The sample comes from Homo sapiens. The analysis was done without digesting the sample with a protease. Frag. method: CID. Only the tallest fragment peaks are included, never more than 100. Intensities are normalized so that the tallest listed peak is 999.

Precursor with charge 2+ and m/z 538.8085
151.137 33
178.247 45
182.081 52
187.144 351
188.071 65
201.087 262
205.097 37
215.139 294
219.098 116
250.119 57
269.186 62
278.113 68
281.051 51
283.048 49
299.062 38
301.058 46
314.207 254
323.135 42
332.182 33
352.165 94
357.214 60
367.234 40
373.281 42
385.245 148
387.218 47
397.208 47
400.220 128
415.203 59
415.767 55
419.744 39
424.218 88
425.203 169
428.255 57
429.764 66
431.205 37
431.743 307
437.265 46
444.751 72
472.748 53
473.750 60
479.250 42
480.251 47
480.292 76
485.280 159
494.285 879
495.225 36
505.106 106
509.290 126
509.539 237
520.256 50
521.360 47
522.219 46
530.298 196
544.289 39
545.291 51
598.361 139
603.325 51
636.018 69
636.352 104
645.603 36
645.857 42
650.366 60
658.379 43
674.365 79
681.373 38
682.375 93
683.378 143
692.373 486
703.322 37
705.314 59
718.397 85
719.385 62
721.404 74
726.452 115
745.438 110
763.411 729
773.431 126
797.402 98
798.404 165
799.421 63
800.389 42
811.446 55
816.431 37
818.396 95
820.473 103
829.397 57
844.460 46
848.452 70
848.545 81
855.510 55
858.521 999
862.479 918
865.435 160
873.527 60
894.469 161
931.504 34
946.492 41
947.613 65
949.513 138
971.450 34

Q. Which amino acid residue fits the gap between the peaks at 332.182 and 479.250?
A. Gap 147.068: phenylalanine (F), residue mass 147.068.

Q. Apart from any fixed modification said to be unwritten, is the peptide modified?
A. None to report.

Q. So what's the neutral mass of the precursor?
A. A neutral mass of 1075.602 Da follows from (m/z − 1.00728) × 2.

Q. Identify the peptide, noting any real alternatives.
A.
* TLVAGRFIEA	firm

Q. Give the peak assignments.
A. y(2) 219.098; y(3) 332.182; y(4) 479.250; y(6) 692.373; y(7) 763.411; y(8) 862.479; y(8)^2 431.743; b(2) 215.139; b(3) 314.207; b(4) 385.245; b(7) 745.438; b(8) 858.521; b(8)^2 429.764; b(9)^2 494.285; y(2)-H2O 201.087; y(6)-H2O 674.365; y(8)-H2O 844.460; b(4)-H2O 367.234; b(9)-H2O^2 485.280; a(2) 187.144; precursor-NH3^2 530.298

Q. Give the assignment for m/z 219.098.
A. The peak at m/z 219.098 comes from y(2), that is, the last 2 residues (EA), charge 1+.

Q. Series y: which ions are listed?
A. y2, y3, y4, y6, y7 and y8.

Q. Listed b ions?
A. b2, b3, b4, b7, b8 and b9.

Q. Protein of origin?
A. ATPase family AAA domain-containing protein 3A (ATAD3A, Q9NVI7), residues 268 to 277.